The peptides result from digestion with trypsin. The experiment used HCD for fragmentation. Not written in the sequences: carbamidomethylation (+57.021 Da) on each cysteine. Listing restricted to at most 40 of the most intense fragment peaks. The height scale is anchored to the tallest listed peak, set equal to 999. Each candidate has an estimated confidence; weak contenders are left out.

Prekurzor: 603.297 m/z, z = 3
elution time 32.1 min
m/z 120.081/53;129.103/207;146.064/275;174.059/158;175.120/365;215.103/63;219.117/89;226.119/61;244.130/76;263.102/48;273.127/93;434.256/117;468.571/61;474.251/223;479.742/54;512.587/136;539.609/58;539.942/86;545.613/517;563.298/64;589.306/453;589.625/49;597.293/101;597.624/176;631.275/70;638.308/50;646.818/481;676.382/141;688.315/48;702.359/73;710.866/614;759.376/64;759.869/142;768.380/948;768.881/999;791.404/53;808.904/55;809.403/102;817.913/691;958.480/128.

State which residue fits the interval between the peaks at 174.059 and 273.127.
Spacing 99.068 -> valine (V), residue mass 99.068.

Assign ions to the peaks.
{"y_1 +R": 175.120, "y_3 +MK": 434.256, "y_4 +E": 563.298, "y_5 +I": 676.382, "y_6 +D": 791.404, "y_9^2 +TER": 589.306, "y_10^2 +D": 646.818, "y_11^2 +K": 710.866, "y_12^2 +D": 768.380, "y_12^3": 512.587, "y_13^2 +V": 817.913, "y_13^3": 545.613, "b_1 +[+42.0106]-M": 174.059, "b_2 +V": 273.127, "b_5 +DKD": 631.275, "y_10-17^2": 638.308, "y_11-17^2": 702.359, "y_12-18^2": 759.376, "y_12-17^2": 759.869, "y_13-18^2": 808.904, "y_13-17^2": 809.403, "a_1": 146.064, "precursor-18^3": 597.293, "precursor-17^3": 597.624, "int(VD)": 215.103, "int(DK)": 244.130, "y_12^2 isotope": 768.881}

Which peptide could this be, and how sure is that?
[+42.0106]-MVDKDTERDIEMKR, 0.99